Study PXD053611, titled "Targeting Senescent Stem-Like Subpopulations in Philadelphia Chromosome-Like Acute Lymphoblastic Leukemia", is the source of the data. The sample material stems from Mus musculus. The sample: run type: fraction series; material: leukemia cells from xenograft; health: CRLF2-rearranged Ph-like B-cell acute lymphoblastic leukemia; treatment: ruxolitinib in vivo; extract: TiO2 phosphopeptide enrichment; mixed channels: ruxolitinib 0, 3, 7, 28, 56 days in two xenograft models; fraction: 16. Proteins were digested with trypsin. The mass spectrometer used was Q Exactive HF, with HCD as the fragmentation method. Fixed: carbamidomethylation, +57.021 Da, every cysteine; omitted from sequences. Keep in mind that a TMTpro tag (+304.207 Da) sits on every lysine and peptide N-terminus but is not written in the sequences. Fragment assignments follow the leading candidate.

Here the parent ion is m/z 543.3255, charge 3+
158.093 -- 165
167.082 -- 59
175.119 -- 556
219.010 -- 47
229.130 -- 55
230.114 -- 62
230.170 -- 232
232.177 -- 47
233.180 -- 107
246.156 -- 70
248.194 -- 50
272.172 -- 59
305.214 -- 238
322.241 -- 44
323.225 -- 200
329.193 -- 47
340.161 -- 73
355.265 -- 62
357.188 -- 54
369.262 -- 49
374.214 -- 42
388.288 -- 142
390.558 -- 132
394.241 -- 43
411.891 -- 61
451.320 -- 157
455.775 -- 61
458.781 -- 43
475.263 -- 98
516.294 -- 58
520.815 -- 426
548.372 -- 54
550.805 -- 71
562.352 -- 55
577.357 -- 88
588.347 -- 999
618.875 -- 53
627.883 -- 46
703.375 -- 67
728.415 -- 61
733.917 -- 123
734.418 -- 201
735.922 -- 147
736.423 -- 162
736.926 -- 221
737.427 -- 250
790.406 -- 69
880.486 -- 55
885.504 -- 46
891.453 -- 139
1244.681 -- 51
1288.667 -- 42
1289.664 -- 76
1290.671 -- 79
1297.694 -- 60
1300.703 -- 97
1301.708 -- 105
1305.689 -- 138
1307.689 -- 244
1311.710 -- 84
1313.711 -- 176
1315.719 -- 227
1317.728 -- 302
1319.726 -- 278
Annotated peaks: 175.119 -> y1+; 246.156 -> y2+; 374.214 -> y3+; 475.263 -> y4+; 588.347 -> y5+; 703.375 -> y6+; 790.406 -> y7+; 891.453 -> y8+; 369.262 -> b1++; 520.815 -> b4++; 577.357 -> b5++; 627.883 -> b6++; 158.093 -> y1-NH3+; 229.130 -> y2-NH3+; 357.188 -> y3-NH3+; 618.875 -> b6-H2O++; 305.214 -> whole tag
Sequence: KTSDITQAR (confidence 0.99)
Mods: only the fixed ones; Mass error: -0.2 ppm; Explained intensity: 38%; Backbone bonds with an ion: 8 of 8; Protein match: Interferon regulatory factor 2 (Irf2, P23906); Observed mass: 1626.955 Da; Order taken from the database: none